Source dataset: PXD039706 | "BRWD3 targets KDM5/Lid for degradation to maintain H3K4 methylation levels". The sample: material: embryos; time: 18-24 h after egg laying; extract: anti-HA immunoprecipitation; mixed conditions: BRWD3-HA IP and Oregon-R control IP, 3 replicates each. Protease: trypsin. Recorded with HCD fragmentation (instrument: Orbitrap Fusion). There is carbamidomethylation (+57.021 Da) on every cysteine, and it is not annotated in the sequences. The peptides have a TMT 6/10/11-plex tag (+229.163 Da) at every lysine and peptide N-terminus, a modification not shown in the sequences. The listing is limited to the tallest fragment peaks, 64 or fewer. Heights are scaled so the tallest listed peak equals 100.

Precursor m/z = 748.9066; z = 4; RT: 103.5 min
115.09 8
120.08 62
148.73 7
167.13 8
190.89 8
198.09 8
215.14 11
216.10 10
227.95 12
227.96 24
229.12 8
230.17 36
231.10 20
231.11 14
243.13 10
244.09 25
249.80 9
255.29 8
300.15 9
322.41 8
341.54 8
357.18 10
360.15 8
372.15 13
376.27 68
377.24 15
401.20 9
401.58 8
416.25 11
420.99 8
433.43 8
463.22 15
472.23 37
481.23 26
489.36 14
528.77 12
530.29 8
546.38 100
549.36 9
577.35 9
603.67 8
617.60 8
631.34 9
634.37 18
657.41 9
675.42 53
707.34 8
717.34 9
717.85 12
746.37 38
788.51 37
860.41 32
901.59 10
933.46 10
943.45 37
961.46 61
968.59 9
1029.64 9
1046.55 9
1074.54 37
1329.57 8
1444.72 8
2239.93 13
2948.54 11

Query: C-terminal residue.
The residue is lysine (K).

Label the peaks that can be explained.
mz,ion
120.08,imm. F
198.09,int. NT-18
215.14,int. TL
216.10,int. NT
229.12,int. EV
230.17,whole tag
231.10,int. TE
243.13,int. LE
244.09,int. QD
300.15,int. EVA
357.18,int. DQL
372.15,int. QDQ
376.27,y1
401.20,int. TEVA
416.25,b1
489.36,y2
530.29,b2
546.38,y3
631.34,b3
657.41,y4-18
675.42,y4
746.37,b4
788.51,y5
860.41,b5
901.59,y6
933.46,a6
943.45,b6-18
961.46,b6
1029.64,y7
1046.55,a7
1074.54,b7

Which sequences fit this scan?
WNTDNTLFTEVAVQDQLLEGLK, very strong